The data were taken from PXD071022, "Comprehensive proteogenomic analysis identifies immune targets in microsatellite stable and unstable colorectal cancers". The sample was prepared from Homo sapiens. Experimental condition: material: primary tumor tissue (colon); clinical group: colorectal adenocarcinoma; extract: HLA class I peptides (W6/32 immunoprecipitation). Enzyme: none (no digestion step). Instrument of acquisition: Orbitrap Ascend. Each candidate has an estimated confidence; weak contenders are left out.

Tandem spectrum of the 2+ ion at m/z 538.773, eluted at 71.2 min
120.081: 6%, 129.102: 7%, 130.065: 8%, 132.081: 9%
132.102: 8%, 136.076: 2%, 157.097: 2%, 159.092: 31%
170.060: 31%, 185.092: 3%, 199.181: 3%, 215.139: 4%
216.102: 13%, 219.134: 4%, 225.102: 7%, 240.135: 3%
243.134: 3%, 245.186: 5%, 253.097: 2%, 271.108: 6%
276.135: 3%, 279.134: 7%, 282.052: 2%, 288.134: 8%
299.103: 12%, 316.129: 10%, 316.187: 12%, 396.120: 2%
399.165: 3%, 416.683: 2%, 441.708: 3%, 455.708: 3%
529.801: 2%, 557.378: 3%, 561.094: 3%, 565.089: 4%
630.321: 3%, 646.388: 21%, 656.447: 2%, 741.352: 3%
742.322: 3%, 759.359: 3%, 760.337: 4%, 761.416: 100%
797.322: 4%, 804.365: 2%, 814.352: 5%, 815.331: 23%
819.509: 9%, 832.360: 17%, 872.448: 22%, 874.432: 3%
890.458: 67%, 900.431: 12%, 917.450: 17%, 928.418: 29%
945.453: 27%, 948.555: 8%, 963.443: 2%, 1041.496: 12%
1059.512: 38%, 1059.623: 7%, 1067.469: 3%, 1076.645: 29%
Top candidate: WEDGRSTLL
Reliability: 99%
Lower-ranked matches: n/a
Modified residues: none
Calculated mass: 1075.5298 Da
Matched intensity: 50%
Backbone bonds with an ion: 5 of 8
Protein match: Cyclic AMP-responsive element-binding protein 3-like protein 1 (CREB3L1, Q96BA8)
Position in protein: 435-443
Species: Homo sapiens
Precursor neutral mass: 1075.531 Da
Residues whose order the peaks leave open: G4-T7
Marked peaks:
- 132.10: y1
- 245.19: y2
- 646.39: y6
- 761.42: y7
- 890.46: y8
- 316.13: b2
- 832.36: b7
- 416.68: b7^2
- 872.45: y8-18
- 814.35: b7-18
- 815.33: b7-17
- 928.42: b8-17
- 288.13: a2
- 804.37: a7
- 215.14: int(TL)
- 159.09: W immonium
Probable second peptide in the scan: KEYVGIVRL [z=2] - y5 557.38, y6 656.45, y7 819.51, y8 948.56